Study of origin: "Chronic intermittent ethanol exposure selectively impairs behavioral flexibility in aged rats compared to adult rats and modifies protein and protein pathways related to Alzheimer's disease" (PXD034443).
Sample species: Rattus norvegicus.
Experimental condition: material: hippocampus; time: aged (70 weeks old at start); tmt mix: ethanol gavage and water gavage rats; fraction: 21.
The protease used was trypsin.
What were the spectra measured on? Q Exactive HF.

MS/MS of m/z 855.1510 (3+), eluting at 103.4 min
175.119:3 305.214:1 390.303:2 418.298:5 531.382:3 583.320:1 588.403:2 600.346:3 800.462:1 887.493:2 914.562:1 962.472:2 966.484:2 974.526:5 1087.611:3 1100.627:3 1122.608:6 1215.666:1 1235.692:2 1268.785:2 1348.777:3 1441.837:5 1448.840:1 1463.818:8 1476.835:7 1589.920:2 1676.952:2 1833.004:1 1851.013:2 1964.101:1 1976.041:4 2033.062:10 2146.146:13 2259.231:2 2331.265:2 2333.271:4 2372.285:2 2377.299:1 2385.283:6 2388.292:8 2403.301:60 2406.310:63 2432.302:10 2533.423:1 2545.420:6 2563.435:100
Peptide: [+304.2071]-LLGPSAAADILQLSSSLPLQSR + a sodium ion in place of a proton (+21.982 Da) (site open) [90%]
Peak assignments: 2563.435 -> parent, 2146.146 -> y21, 2033.062 -> y20, 1476.835 -> b12, 1122.608 -> b9, 1441.837 -> y13, 974.526 -> y9, 418.298 -> b1, 1976.041 -> y19, 1087.611 -> y10, 600.346 -> y5, 1348.777 -> b11, 531.382 -> b2, 175.119 -> y1, 2372.285 -> b21-NH3, 887.493 -> y8, 1235.692 -> b10, 1589.920 -> b13, 1851.013 -> b16, 1676.952 -> b14, 390.303 -> a1, 588.403 -> b3, 1964.101 -> b17, 1448.840 -> a12, 800.462 -> y7, 1833.004 -> b16-H2O, 305.214 -> intact tag, 1215.666 -> y11, 914.562 -> b7, 583.320 -> y5-NH3